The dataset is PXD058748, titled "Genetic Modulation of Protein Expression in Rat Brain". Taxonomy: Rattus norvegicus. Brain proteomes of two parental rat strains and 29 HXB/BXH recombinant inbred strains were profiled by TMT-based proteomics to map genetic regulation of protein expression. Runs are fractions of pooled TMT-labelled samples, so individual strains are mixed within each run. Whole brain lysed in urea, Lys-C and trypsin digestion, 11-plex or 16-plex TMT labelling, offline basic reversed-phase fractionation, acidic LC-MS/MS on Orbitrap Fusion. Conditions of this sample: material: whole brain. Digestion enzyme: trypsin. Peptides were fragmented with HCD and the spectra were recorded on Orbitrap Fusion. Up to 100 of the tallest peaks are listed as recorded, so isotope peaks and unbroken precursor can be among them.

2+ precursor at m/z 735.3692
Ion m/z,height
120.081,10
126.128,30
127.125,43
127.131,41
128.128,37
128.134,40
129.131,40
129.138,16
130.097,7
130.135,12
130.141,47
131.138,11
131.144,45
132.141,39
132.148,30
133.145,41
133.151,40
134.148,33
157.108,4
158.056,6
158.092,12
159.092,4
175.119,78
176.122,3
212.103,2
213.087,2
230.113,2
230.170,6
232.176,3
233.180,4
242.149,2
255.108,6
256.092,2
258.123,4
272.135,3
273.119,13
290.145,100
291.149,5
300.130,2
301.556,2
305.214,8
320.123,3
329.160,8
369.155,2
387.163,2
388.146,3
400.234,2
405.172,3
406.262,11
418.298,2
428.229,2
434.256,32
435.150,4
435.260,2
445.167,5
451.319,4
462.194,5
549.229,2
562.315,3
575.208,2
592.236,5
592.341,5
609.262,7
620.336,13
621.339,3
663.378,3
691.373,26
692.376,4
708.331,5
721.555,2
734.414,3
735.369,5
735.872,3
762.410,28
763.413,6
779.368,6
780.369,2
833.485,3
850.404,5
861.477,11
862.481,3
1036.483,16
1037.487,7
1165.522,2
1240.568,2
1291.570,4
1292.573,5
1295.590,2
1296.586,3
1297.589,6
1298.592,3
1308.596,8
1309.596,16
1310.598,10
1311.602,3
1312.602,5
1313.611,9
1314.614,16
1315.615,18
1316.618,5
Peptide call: [TMTpro]-EWAAVFGDDR
How sure: confident, 99%
Other candidates: none found
Monoisotopic mass: 1468.7271 Da
Intensity explained: 85%
Cleavages seen: 9 of 9
Order not shown by the fragments: none
Assignments:
120.08 → imm(F)
126.13 → reporter
127.13 → reporter
127.13 → reporter
128.13 → reporter
128.13 → reporter
129.13 → reporter
129.14 → reporter
130.14 → reporter
130.14 → reporter
131.14 → reporter
131.14 → reporter
132.14 → reporter
132.15 → reporter
133.15 → reporter
133.15 → reporter
134.15 → reporter
157.11 → y1-H2O
158.09 → y1-NH3
159.09 → imm(W)
175.12 → y1
176.12 → y1 isotope
242.15 → int AAV
258.12 → int WA
272.14 → y2-H2O
273.12 → y2-NH3
290.15 → y2
291.15 → y2 isotope
305.21 → intact tag
320.12 → int FGD
329.16 → int WAA
387.16 → y3-H2O
388.15 → y3-NH3
405.17 → y3
406.26 → a1
428.23 → int WAAV
434.26 → b1
435.15 → int FGDD
435.26 → b1 isotope
445.17 → y4-NH3
462.19 → y4
592.24 → y5-NH3
592.34 → a2
609.26 → y5
620.34 → b2
621.34 → b2 isotope
663.38 → a3
691.37 → b3
692.38 → b3 isotope
708.33 → y6
734.41 → a4
735.37 → p^2+
735.87 → p^2+ isotope
762.41 → b4
763.41 → b4 isotope
779.37 → y7
780.37 → y7 isotope
833.49 → a5
850.40 → y8
861.48 → b5
862.48 → b5 isotope
1036.48 → y9
1037.49 → y9 isotope